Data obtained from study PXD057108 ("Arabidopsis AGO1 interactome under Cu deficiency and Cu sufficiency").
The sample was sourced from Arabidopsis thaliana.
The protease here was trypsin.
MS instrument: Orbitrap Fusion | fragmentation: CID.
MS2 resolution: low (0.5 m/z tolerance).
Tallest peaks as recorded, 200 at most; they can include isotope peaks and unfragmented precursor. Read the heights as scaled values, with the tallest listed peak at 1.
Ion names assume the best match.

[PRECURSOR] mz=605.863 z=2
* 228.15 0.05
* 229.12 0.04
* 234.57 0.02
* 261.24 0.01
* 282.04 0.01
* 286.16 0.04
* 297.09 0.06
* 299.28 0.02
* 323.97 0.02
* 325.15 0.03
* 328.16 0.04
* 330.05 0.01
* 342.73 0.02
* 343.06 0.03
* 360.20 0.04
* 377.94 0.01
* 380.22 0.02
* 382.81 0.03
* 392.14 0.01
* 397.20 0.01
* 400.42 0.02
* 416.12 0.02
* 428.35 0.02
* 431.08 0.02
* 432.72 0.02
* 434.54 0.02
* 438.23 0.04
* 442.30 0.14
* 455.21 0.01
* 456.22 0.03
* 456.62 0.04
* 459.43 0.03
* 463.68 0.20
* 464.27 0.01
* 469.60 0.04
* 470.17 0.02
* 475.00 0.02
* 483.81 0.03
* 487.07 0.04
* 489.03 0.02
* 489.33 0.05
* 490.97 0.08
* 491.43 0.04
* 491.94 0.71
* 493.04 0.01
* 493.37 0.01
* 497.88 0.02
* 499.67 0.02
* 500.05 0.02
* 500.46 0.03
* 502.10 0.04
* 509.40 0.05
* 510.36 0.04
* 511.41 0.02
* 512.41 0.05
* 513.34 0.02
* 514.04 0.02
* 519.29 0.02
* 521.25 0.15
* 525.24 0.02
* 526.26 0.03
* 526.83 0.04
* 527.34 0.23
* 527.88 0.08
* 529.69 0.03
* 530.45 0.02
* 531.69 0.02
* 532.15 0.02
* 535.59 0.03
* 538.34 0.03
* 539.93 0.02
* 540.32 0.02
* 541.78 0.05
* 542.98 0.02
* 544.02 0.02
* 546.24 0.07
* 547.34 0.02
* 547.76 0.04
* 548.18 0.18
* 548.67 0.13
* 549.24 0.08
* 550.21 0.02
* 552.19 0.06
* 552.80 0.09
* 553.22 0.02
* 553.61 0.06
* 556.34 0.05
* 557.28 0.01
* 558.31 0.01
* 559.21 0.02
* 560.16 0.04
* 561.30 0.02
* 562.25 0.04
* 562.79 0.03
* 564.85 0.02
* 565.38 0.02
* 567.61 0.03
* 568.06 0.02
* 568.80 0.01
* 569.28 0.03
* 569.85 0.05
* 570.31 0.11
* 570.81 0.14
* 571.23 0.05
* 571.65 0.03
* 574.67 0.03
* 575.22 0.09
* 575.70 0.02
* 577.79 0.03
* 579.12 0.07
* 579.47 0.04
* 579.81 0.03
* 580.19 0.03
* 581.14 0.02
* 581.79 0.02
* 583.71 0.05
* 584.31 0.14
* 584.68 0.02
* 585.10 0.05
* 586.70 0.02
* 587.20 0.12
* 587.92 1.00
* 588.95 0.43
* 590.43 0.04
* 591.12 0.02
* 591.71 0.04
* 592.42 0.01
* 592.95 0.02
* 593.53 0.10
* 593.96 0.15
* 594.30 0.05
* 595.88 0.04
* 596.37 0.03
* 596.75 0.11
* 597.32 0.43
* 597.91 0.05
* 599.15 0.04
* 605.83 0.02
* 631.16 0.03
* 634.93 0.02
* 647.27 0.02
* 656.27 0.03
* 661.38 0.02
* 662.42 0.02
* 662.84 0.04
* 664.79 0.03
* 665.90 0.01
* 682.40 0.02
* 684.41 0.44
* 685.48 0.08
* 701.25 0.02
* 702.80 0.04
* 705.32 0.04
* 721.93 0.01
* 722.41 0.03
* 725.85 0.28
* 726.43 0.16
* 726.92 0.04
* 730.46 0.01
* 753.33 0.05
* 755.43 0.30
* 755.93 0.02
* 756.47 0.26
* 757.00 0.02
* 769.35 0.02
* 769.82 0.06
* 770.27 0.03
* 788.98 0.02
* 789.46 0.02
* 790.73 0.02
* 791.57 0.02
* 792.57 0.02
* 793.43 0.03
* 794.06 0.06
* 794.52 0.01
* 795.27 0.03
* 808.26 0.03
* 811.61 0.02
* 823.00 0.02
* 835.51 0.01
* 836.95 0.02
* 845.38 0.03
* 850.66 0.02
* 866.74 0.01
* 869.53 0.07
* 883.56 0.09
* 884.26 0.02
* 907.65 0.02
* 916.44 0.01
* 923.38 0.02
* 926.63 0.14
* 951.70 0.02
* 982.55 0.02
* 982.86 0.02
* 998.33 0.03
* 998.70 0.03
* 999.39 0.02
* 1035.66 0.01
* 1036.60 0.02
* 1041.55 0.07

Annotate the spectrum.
[(684.41, "y6"), (755.43, "y7"), (883.56, "y8"), (442.30, "y8²⁺"), (491.94, "y9²⁺"), (328.16, "b3"), (456.22, "b4"), (527.34, "b5"), (907.65, "b9"), (570.31, "y5-NH3"), (438.23, "b4-H2O"), (597.32, "p-H2O²⁺"), (685.48, "y6 M+1")]

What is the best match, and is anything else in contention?
#1 VEVKAPGILER (99%)

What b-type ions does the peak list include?
b3, b4, b5 and b9.

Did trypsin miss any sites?
missed=1; after K4.

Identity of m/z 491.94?
The signal at m/z 491.94 is annotated y9²⁺: the last 9 residues (VKAPGILER), charge 2+.

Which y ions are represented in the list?
y6, y7, y8 and y9.